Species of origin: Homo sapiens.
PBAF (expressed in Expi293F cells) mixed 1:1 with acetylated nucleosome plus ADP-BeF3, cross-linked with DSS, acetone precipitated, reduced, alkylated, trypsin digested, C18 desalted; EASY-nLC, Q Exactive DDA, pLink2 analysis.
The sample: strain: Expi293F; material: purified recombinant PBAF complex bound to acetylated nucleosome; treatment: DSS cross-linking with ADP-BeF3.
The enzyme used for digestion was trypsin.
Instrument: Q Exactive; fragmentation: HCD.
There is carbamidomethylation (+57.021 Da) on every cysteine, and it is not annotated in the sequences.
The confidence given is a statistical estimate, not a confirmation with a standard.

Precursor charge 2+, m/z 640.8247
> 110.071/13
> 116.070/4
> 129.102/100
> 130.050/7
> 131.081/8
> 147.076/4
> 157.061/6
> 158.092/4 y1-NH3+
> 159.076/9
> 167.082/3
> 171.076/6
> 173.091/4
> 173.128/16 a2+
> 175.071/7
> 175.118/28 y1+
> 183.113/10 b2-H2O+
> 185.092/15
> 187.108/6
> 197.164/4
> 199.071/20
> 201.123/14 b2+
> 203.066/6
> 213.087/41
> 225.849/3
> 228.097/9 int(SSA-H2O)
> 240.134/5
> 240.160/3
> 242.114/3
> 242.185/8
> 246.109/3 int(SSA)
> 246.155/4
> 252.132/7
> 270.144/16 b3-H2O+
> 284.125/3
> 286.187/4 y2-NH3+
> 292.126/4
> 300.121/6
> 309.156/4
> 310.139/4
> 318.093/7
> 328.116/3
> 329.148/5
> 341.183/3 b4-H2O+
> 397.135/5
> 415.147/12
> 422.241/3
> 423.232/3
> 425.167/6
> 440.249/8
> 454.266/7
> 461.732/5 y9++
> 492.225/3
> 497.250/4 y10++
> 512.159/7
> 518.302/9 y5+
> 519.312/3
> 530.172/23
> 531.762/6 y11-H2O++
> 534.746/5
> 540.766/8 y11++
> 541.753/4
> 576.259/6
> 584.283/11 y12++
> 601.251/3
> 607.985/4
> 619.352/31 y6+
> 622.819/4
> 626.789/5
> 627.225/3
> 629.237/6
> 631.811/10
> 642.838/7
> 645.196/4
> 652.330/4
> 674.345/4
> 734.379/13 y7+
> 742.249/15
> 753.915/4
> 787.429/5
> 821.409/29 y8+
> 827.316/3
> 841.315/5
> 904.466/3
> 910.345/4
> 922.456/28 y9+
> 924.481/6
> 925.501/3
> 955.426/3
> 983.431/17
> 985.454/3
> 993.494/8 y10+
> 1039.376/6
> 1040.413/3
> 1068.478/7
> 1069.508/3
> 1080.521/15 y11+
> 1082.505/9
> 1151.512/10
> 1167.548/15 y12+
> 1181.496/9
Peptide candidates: {"ISSATSDTGSAKR": "99%"}
PTMs: none
Chemical formula: C50H89N17O22
Mass error: -1.5 ppm
From protein: Protein polybromo-1 (PBRM1, Q86U86)
Measured neutral mass: 1279.635 Da
Specificity: one end was not made by the enzyme